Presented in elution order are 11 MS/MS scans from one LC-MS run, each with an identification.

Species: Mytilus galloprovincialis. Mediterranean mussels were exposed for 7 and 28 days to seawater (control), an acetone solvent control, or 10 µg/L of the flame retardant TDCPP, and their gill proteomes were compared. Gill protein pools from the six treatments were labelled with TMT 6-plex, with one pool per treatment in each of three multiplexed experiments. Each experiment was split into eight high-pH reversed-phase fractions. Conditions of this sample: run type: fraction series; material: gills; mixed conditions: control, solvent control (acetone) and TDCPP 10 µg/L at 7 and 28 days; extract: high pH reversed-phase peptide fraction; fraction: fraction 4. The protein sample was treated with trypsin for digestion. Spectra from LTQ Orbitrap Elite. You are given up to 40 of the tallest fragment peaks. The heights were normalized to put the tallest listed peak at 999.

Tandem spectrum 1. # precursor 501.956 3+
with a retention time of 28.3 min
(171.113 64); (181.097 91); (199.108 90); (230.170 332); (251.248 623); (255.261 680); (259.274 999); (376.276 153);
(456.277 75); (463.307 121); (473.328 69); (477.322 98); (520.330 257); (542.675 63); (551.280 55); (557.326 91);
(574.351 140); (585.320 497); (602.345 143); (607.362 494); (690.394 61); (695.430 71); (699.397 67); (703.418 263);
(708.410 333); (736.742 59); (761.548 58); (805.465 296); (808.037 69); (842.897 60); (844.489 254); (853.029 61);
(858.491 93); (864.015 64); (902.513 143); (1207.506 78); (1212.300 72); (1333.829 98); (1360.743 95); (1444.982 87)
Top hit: (tmt)-RSEPPTSGSK(tmt), probability 0.99
Cleavages seen: 7 of 9
Identified fragments:
  376.28 y1
  463.31 y2
  520.33 y3
  607.36 y4
  708.41 y5
  805.47 y6
  902.51 y7
  602.35 b3
  699.40 b4
  690.39 y5-H2O
  551.28 y9-NH3^2
  456.28 b2-NH3
  585.32 b3-NH3
  574.35 a3
  230.17 intact tag

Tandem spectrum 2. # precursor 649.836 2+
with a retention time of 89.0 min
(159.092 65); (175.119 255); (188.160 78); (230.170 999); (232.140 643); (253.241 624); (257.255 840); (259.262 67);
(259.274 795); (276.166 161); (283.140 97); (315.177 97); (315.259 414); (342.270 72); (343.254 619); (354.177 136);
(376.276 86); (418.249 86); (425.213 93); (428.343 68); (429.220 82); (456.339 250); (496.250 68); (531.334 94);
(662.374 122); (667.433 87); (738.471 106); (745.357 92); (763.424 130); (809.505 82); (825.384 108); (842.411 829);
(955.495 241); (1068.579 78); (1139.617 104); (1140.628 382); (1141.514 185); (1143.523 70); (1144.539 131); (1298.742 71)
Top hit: (tmt)-STIMTMETR, probability 0.90
Cleavages seen: 6 of 8
Identified fragments:
  175.12 y1
  276.17 y2
  418.25 b2
  531.33 b3
  662.37 b4
  763.42 b5
  230.17 intact tag

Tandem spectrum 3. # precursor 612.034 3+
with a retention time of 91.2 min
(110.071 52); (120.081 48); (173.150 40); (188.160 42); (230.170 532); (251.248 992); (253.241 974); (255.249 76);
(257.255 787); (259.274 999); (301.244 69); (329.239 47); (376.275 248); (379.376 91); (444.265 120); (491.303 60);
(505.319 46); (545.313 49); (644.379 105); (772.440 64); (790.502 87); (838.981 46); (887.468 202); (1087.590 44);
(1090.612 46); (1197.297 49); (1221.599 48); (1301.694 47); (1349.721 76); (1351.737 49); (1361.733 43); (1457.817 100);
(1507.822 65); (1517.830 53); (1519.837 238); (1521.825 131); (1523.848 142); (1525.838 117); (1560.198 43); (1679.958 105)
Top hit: (tmt)-VDTVQDK(tmt)VDK(tmt), probability 0.90
Cleavages seen: 8 of 9
Identified fragments:
  376.28 y1
  491.30 y2
  329.24 b1
  444.27 b2
  545.31 b3
  644.38 b4
  772.44 b5
  887.47 b6
  301.24 a1
  230.17 intact tag

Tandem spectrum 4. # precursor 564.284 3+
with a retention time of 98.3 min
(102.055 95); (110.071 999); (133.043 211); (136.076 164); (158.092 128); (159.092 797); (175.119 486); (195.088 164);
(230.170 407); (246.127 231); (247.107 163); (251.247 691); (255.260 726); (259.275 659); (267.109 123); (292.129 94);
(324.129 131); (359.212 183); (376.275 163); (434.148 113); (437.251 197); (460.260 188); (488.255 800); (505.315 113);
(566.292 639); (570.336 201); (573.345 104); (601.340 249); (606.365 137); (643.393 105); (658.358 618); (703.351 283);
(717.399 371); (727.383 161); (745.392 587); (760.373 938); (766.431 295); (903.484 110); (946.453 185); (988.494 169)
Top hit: (tmt)-EEIGSWGHEYVR, probability 0.99
Cleavages seen: 10 of 11
Identified fragments:
  175.12 y1
  437.25 y3
  566.29 y4
  703.35 y5
  760.37 y6
  946.45 y7
  359.21 b1
  488.26 b2
  601.34 b3
  658.36 b4
  745.39 b5
  988.49 b7
  158.09 y1-NH3
  727.38 b5-H2O
  460.26 a2
  573.35 a3
  717.40 a5
  195.09 int(GH)
  267.11 int(HE)
  324.13 int(GHE)
  102.06 immonium E
  110.07 immonium H
  136.08 immonium Y
  159.09 immonium W
  230.17 intact tag

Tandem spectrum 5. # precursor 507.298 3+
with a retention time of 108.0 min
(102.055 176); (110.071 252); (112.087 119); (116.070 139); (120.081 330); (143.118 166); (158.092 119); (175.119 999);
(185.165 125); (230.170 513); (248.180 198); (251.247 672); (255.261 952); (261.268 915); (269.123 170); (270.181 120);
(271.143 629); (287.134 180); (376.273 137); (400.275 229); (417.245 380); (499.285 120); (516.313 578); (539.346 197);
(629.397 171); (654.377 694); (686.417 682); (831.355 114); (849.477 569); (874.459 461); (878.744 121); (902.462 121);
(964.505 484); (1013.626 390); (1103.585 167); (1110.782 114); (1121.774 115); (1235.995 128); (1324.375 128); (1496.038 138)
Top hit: (tmt)-GIRDYGIVLER, probability 0.99
Cleavages seen: 8 of 10
Identified fragments:
  175.12 y1
  417.25 y3
  516.31 y4
  629.40 y5
  686.42 y6
  849.48 y7
  964.51 y8
  400.28 b2
  158.09 y1-NH3
  287.13 y2-NH3
  499.29 y4-NH3
  1103.59 y9-NH3
  539.35 b3-NH3
  270.18 b3-NH3^2
  654.38 b4-NH3
  874.46 b6-NH3
  102.06 immonium E
  112.09 immonium R-NH3
  230.17 intact tag

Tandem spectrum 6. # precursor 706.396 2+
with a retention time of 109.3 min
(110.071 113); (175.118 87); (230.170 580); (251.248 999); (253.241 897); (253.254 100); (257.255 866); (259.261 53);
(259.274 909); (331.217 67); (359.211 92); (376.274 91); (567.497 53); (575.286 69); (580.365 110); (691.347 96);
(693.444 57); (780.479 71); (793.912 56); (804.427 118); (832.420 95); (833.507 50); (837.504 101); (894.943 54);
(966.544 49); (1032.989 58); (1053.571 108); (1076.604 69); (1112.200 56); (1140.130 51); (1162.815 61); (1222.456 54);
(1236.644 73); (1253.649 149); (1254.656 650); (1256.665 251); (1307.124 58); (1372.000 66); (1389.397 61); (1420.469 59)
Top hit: (tmt)-ESEGSLFGK(tmt), probability 0.90
Cleavages seen: 7 of 8
Identified fragments:
  376.27 y1
  580.37 y3
  693.44 y4
  780.48 y5
  837.50 y6
  966.54 y7
  1053.57 y8
  359.21 b1
  575.29 b3
  832.42 b6
  331.22 a1
  804.43 a6
  230.17 intact tag

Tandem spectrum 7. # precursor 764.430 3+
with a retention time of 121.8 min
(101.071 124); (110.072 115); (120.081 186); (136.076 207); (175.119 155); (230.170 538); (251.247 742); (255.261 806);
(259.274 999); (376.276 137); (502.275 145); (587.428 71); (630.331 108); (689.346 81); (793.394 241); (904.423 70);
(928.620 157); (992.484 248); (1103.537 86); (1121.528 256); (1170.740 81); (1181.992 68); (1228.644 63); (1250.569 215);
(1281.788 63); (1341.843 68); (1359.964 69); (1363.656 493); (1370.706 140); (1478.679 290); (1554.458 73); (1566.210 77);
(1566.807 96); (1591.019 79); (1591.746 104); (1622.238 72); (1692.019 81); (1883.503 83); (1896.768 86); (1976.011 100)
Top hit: (tmt)-K(tmt)LIDLEEAQYQAQQR, probability 0.99
Cleavages seen: 11 of 14
Identified fragments:
  175.12 y1
  502.28 y4
  630.33 y5
  793.39 y6
  992.48 y8
  1121.53 y9
  1250.57 y10
  1363.66 y11
  1478.68 y12
  1591.75 y13
  587.43 b1
  928.62 b4
  1170.74 b6
  904.42 y7-NH3
  1281.79 b7-H2O
  101.07 immonium Q
  136.08 immonium Y
  230.17 intact tag

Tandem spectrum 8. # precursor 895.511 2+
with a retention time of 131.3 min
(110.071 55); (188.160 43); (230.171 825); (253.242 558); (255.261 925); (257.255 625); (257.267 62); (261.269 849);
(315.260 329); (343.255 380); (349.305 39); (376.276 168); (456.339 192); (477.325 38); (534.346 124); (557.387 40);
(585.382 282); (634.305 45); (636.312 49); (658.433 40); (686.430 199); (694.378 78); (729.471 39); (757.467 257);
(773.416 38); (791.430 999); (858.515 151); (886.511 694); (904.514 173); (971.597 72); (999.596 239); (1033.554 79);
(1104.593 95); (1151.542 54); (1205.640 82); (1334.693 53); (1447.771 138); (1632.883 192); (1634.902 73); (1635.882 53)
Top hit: (tmt)-IIETAELPC(cam)GTK(tmt), probability 0.99
Cleavages seen: 11 of 11
Identified fragments:
  376.28 y1
  477.33 y2
  534.35 y3
  694.38 y4
  791.43 y5
  904.51 y6
  1033.55 y7
  1104.59 y8
  1205.64 y9
  1334.69 y10
  1447.77 y11
  343.26 b1
  456.34 b2
  585.38 b3
  686.43 b4
  757.47 b5
  886.51 b6
  999.60 b7
  773.42 y5-H2O
  315.26 a1
  557.39 a3
  658.43 a4
  729.47 a5
  858.52 a6
  971.60 a7
  230.17 intact tag

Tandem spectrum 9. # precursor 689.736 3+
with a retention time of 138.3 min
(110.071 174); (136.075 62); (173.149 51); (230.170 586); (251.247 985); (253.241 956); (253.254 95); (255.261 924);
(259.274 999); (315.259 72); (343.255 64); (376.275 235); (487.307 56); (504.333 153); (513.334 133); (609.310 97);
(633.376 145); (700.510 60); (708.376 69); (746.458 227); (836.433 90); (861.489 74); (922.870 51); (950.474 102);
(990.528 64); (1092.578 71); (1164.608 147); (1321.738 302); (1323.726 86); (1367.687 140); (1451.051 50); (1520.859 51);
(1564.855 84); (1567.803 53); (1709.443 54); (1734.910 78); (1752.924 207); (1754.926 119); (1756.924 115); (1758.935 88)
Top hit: (tmt)-IK(tmt)EFTEDLEQK(tmt), probability 0.99
Cleavages seen: 8 of 10
Identified fragments:
  376.28 y1
  504.33 y2
  633.38 y3
  746.46 y4
  861.49 y5
  990.53 y6
  1367.69 y9
  343.26 b1
  700.51 b2
  1321.74 b7
  487.31 y2-NH3
  315.26 a1
  230.17 intact tag

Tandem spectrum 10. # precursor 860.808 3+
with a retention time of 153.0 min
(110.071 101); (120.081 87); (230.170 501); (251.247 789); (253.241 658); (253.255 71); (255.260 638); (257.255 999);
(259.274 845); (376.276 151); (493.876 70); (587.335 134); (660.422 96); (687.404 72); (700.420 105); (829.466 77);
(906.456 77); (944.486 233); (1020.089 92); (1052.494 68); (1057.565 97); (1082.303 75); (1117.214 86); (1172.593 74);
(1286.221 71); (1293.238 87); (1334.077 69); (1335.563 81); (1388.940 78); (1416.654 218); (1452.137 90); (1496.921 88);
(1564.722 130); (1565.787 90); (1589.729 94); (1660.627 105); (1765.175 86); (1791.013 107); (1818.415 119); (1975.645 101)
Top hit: (tmt)-AGTQIEDIDEDFK(tmt)NGLK(tmt), probability 0.99
Cleavages seen: 9 of 16
Identified fragments:
  376.28 y1
  660.42 y4
  587.34 b4
  700.42 b5
  829.47 b6
  944.49 b7
  1057.57 b8
  1172.59 b9
  1416.65 b11
  120.08 immonium F
  230.17 intact tag

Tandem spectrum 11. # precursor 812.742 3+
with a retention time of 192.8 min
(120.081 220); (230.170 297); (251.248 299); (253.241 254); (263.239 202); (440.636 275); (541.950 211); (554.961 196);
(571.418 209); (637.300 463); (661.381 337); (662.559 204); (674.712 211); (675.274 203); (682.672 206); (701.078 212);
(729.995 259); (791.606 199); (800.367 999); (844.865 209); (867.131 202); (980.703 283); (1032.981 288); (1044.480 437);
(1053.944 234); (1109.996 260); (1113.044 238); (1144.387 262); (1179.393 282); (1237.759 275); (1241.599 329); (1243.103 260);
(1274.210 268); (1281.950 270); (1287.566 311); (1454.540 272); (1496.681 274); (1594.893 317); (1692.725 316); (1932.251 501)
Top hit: (tmt)-EYDYPFENLVFEGGGNK(tmt), probability 0.90
Cleavages seen: 5 of 16
Identified fragments:
  661.38 y5
  637.30 b3
  800.37 b4
  1044.48 b6
  1287.57 b8
  120.08 immonium F
  230.17 intact tag